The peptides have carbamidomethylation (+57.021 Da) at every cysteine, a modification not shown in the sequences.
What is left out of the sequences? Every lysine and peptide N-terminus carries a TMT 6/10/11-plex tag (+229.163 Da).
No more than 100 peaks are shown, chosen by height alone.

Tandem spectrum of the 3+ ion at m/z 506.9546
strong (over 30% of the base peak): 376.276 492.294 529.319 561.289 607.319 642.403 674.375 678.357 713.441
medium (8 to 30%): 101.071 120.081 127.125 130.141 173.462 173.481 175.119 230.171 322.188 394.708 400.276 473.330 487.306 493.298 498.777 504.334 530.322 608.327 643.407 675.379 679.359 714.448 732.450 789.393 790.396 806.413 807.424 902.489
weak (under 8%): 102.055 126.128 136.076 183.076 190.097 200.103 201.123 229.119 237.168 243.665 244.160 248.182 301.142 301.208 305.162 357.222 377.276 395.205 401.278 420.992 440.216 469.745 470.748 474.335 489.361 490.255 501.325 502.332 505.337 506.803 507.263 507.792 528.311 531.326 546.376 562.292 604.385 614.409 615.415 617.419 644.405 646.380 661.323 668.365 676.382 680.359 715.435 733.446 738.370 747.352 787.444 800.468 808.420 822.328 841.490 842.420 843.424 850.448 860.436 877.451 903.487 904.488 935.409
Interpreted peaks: 101.071 -> imm(Q), 102.055 -> imm(E), 120.081 -> imm(F), 126.128 -> tag reporter, 127.125 -> tag reporter, 130.141 -> tag reporter, 175.119 -> y(1), 200.103 -> int(AQ), 201.123 -> int(VE-CO), 229.119 -> int(VE), 230.171 -> cleaved tag, 301.208 -> b(1), 305.162 -> y(2)-NH3, 322.188 -> y(2), 394.708 -> y(7)-H2O²⁺, 400.276 -> b(2), 401.278 -> b(2) isotope, 492.294 -> y(4), 493.298 -> y(4) isotope, 501.325 -> a(3), 502.332 -> a(3) isotope, 529.319 -> b(3), 530.322 -> b(3) isotope, 531.326 -> b(3) 2nd isotope, 607.319 -> y(5), 608.327 -> y(5) isotope, 614.409 -> a(4), 615.415 -> a(4) isotope, 642.403 -> b(4), 643.407 -> b(4) isotope, 644.405 -> b(4) 2nd isotope, 661.323 -> y(6)-NH3, 678.357 -> y(6), 679.359 -> y(6) isotope, 680.359 -> y(6) 2nd isotope, 713.441 -> b(5), 714.448 -> b(5) isotope, 789.393 -> y(7)-NH3, 790.396 -> y(7)-NH3 isotope, 806.413 -> y(7), 841.490 -> b(6), 860.436 -> y(8)-NH3, 877.451 -> y(8)
Proposed peptides:
- AVELAQADGLFR, probability 99%
Monoisotopic mass: 1517.8405 Da
Cleavages seen: 10 of 11
From protein: Clathrin heavy chain (CHLRE_02g101400v5, A0A2K3E2B8)
Protein positions: 1535-1546
Neutral mass: 1517.842 Da

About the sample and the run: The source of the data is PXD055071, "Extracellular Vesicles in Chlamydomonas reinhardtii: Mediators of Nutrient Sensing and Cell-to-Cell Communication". The biological material was derived from Chlamydomonas reinhardtii. Digestion of the proteins employed trypsin. Instrument used: Orbitrap Fusion. Fragmentation used: HCD.